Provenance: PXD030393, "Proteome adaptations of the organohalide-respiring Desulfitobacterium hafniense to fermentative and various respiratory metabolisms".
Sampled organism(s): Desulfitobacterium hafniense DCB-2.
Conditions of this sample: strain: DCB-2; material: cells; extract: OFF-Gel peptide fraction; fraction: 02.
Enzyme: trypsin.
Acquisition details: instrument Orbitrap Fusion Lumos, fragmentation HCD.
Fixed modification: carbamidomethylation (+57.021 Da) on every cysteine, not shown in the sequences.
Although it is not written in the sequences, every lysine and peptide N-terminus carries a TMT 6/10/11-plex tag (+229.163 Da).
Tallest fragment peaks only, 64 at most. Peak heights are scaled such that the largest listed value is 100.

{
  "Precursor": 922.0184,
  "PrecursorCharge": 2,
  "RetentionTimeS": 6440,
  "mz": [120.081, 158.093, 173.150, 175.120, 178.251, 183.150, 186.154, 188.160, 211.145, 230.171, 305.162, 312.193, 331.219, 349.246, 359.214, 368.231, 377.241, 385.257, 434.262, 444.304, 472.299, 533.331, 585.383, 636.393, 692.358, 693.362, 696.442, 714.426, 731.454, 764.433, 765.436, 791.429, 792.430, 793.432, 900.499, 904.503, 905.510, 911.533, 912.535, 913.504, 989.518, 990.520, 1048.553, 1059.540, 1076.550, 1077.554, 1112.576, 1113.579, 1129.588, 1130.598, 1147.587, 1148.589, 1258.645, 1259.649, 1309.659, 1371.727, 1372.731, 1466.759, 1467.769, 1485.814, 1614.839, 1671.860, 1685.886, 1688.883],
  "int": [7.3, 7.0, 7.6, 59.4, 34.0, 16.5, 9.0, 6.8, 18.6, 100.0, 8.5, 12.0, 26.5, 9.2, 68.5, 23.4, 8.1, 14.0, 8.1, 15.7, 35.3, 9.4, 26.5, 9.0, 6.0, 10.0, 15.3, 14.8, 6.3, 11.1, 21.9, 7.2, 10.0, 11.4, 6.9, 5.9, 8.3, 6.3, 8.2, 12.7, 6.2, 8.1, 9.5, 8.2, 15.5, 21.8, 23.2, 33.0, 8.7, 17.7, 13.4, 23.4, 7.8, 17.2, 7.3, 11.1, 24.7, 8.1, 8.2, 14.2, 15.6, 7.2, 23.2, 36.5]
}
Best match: EILEW(diox)GSAPLTPLR, 90%
Chemical formula: C81[13C]4H136N19[15N]O25
Calculated mass: 1842.0090 Da
Matched intensity: 49%
Bond coverage: 10 of 13
From protein: Flagellar hook protein FlgE (Dhaf_4124, B8FTP1)
Position in protein: 146-159
Taxon: Desulfitobacterium hafniense
Measured neutral mass: 1842.022 Da
Ions assigned:
y1-NH3: 158.093
y1: 175.120
whole tag: 230.171
int PLT: 312.193
a1: 331.219
b1: 359.214
y3-NH3: 368.231
y3: 385.257
a2: 444.304
b2: 472.299
b3: 585.383
y6: 696.442
b4: 714.426
y9: 911.533
precursor-NH3^2+: 913.504
b6: 989.518
a7: 1048.553
b7: 1076.550
y10-NH3: 1112.576
b8: 1147.587
y11: 1258.645
y12: 1371.727